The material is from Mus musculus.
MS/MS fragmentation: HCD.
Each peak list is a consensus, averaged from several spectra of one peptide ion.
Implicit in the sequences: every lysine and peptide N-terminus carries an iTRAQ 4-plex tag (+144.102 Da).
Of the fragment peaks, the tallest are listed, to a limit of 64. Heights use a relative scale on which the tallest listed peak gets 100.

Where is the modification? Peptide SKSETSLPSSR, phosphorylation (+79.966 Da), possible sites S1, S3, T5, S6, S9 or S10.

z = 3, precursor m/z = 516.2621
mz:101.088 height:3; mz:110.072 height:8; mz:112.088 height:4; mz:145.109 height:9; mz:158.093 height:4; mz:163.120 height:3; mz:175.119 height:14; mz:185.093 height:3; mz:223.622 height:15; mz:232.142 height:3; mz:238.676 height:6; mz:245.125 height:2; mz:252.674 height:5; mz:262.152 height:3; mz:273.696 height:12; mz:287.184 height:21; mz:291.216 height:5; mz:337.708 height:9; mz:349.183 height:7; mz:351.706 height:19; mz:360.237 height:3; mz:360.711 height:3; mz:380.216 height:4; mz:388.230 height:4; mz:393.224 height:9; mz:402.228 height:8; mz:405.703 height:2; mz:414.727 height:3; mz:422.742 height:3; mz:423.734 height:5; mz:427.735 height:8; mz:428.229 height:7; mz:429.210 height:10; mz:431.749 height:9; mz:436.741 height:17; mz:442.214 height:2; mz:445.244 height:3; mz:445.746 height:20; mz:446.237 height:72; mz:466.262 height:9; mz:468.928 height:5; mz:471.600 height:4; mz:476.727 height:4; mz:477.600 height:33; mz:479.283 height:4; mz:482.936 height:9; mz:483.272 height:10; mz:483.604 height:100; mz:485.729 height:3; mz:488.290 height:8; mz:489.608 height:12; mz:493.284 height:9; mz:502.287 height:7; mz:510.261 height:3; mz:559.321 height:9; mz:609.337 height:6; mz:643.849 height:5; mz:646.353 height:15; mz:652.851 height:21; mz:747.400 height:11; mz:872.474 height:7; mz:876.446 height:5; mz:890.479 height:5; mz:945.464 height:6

Result: site S3, SKS[Phospho]ETSLPSSR. For b1 at 232.142 and b2^2 at 252.674, S3 gives a match and placement on S1 gives none. Judged by y7 at 747.400 and y8 at 876.446, the fit is to S3 and not to T5. The evidence from y6 at 646.353, y7 at 747.400 and y8 at 876.446 fits S3 and not S6.

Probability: 99%
Identified fragments: R-NH3 immonium = 112.09 | tag ion = 145.11 | y1-NH3 = 158.09 | y1 = 175.12 | internal PS = 185.09 | y4^2 = 223.62 | b1 = 232.14 | y2-NH3 = 245.13 | b2^2 = 252.67 | y2 = 262.15 | b3-H3PO4^2 = 287.18 | y3 = 349.18 | b4-H3PO4^2 = 351.71 | b5-H3PO4^2 = 402.23 | y4-H2O = 428.23 | y4-NH3 = 429.21 | b5-H2O^2 = 442.21 | b6-H3PO4^2 = 445.75 | y4 = 446.24 | p-H3PO4^3 = 483.60 | b6-H2O^2 = 485.73 | b7-H3PO4^2 = 502.29 | p-H2O^3 = 510.26 | y5 = 559.32 | y10-H3PO4^2 = 609.34 | y6 = 646.35 | y7 = 747.40 | y8 = 876.45 | b6-H3PO4 = 890.48 | y9-H3PO4 = 945.46